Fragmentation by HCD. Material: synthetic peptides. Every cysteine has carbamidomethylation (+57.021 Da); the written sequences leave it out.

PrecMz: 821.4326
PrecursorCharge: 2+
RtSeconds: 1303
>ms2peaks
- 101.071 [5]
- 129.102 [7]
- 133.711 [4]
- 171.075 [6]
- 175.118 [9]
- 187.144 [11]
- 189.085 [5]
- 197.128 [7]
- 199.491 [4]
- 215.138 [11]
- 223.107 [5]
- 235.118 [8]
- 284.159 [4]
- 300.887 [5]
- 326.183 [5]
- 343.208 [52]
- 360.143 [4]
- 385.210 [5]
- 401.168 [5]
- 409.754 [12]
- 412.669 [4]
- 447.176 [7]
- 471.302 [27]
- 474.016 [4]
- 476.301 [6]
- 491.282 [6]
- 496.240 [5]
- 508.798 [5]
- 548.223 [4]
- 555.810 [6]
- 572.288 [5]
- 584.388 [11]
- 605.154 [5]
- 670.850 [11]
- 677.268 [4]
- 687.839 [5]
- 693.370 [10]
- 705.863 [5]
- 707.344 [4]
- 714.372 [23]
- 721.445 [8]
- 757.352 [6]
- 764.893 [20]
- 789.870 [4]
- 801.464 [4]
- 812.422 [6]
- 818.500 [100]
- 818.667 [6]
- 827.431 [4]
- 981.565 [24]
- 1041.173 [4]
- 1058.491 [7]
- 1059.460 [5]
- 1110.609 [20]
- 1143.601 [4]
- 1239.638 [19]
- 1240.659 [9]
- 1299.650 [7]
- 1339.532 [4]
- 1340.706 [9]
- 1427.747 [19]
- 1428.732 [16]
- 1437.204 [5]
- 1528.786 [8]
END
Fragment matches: 171.075 = int. TS-H2O; 175.118 = y1; 187.144 = a2; 189.085 = int. TS; 197.128 = b2-H2O; 215.138 = b2; 235.118 = int. PH; 284.159 = b3-H2O; 326.183 = y3-NH3; 343.208 = y3; 360.143 = int. TEE; 385.210 = b4-H2O; 409.754 = y7++; 447.176 = int. STEE; 471.302 = y4; 476.301 = int. PHLK; 491.282 = y8++; 555.810 = y9++; 584.388 = y5; 670.850 = y11++; 705.863 = y12-NH3++; 714.372 = y12++; 721.445 = y6; 764.893 = y13++; 801.464 = y7-NH3; 812.422 = precursor-H2O++; 818.500 = y7; 981.565 = y8; 1058.491 = b9; 1110.609 = y9; 1239.638 = y10; 1299.650 = b11; 1340.706 = y11; 1427.747 = y12; 1528.786 = y13
Putative IDs:
1. ITSTEEYPHLKPAR: 99%
Error: -1.0 ppm
Intensity explained: 76%
Observed mass: 1640.851 Da